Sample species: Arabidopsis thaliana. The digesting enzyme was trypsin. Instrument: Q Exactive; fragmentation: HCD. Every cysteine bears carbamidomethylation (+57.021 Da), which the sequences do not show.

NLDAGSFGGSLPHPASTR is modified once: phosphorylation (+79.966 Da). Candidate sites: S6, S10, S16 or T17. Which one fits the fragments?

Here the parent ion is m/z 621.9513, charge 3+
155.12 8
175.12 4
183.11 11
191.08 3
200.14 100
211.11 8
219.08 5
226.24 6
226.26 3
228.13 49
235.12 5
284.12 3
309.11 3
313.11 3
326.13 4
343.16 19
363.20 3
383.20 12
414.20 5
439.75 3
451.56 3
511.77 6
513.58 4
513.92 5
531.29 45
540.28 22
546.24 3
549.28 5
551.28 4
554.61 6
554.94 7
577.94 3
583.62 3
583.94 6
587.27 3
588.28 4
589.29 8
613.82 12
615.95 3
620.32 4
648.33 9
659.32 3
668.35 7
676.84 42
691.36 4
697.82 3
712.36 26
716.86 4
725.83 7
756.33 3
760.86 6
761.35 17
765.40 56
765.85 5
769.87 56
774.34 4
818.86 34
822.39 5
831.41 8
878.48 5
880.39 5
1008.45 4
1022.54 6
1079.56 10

Position of the modification: S6. Written out: NLDAGS(ph)FGGSLPHPASTR. The assignment to S6 agrees with y11++ at 540.28, y12++ at 613.82 and y11 at 1079.56, while the assignment to S10 does not. Ion evidence (y5 at 531.29, y11++ at 540.28 and y7 at 765.40) fits S6, not S16. S6 accounts for y5 at 531.29, y11++ at 540.28 and y7 at 765.40, which T17 cannot do.

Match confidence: very high
Labelled peaks: 175.12 is y1 | 363.20 is y3 | 531.29 is y5 | 668.35 is y6 | 765.40 is y7 | 383.20 is y7++ | 878.48 is y8 | 439.75 is y8++ | 1022.54 is y10 | 511.77 is y10++ | 1079.56 is y11 | 540.28 is y11++ | 613.82 is y12++ | 725.83 is y14++ | 761.35 is y15++ | 818.86 is y16++ | 546.24 is y16+++ | 228.13 is b2 | 343.16 is b3 | 414.20 is b4 | 648.33 is y13-H3PO4++ | 676.84 is y14-H3PO4++ | 712.36 is y15-H3PO4++ | 769.87 is y16-H3PO4++ | 211.11 is b2-NH3 | 326.13 is b3-NH3 | 200.14 is a2 | 589.29 is p-H3PO4+++ | 615.95 is p-H2O+++ | 235.12 is int(PH)